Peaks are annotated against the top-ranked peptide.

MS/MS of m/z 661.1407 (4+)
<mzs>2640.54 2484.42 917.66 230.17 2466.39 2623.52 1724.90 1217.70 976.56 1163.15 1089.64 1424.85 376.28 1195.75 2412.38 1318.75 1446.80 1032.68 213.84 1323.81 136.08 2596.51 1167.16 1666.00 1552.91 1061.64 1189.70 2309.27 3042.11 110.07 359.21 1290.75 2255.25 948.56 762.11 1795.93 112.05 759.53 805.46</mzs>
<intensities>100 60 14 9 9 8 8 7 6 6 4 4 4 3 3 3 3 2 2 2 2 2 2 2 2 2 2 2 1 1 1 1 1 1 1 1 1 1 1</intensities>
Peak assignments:
imm. Y	136.08
tag ion	230.17
b1	359.21
y1	376.28
y4	917.66
a4	948.56
b4	976.56
y5	1032.68
a5	1061.64
b5	1089.64
a6	1189.70
y6	1195.75
b6	1217.70
a7	1290.75
b7	1318.75
y7	1323.81
y8	1424.85
b8	1446.80
y9	1552.91
y10	1666.00
b10	1724.90
b11	1795.93
Best candidate: (tmt)-EMK(tmt)ELQTQYDALK(tmt)K(tmt) [firm]
Calculated mass: 2640.5332 Da
Precursor error: +0.2 ppm
Species: Homo sapiens
Order taken from the database: M2-E4, L12-K13

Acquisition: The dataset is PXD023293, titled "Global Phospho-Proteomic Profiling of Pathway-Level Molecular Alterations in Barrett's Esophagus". The material is from Homo sapiens. Recorded for this sample: material: esophageal biopsy; multiplexed: Barrett's esophagus, paired adjacent normal and non-Barrett's control biopsies. Cleavage enzyme: trypsin. MS used: Q Exactive HF-X. The peak lists were processed by MaxQuant, which moves fragments of known charge to their 1+ m/z.